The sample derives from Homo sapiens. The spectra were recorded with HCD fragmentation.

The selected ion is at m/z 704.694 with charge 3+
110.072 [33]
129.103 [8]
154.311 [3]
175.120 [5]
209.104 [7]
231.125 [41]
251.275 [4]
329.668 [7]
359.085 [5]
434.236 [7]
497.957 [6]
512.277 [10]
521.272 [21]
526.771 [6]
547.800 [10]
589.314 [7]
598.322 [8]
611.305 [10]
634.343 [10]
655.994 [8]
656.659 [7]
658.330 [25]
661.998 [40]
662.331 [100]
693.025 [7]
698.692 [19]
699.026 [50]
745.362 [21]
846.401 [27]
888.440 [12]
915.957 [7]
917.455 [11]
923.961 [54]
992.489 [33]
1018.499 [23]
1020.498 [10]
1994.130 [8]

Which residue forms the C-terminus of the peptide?
That is arginine (R).

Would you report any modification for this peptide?
The answer is no.

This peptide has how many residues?
Its length is 20 residues.

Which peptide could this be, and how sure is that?
KHAFRPTNAATATSHSTASR
Assignment confidence: firm, 99%
Lower-ranked matches: -

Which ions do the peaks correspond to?
y1 = 175.120 | y4 = 434.236 | y5 = 521.272 | y6 = 658.330 | y6++ = 329.668 | y7 = 745.362 | y8 = 846.401 | y9 = 917.455 | y10 = 1018.499 | y17++ = 888.440 | y18++ = 923.961 | y19++ = 992.489 | y19+++ = 661.998 | b9++ = 512.277 | b10++ = 547.800 | b11++ = 598.322 | y4-NH3++ = 209.104 | b11-H2O++ = 589.314 | p-H2O+++ = 698.692 | p-NH3+++ = 699.026 | immonium H = 110.072